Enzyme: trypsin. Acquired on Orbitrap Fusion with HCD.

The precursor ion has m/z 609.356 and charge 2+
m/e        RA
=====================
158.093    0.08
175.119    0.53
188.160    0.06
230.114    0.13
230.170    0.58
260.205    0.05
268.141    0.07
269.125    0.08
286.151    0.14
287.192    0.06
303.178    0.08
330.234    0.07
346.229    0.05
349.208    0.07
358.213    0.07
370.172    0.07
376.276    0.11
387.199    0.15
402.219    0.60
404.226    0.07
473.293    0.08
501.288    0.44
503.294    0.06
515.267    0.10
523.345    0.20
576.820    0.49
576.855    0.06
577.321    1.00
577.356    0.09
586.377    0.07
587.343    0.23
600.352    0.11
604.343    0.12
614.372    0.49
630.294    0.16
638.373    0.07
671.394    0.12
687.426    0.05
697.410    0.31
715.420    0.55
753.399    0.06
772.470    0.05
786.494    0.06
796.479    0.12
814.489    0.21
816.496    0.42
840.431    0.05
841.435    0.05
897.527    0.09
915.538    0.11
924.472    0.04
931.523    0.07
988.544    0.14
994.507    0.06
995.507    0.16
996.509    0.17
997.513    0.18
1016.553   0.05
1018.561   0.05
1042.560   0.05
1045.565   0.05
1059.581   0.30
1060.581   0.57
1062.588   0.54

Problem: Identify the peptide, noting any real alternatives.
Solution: [TMT6plex]-GDVITVTQR - 0.99

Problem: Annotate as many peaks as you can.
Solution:
y1-NH3: 158.093
y1: 175.119
internal TQ: 230.114
tag ion: 230.170
y2-NH3: 286.151
b1: 287.192
y2: 303.178
y3-NH3: 387.199
b2: 402.219
y3: 404.226
a3: 473.293
b3: 501.288
y4: 503.294
a4: 586.377
p-H2O++: 600.352
y5: 604.343
b4: 614.372
a5: 687.426
b5-H2O: 697.410
b5: 715.420
a6: 786.494
b6-H2O: 796.479
b6: 814.489
y7: 816.496
b7-H2O: 897.527
b7: 915.538
y8: 931.523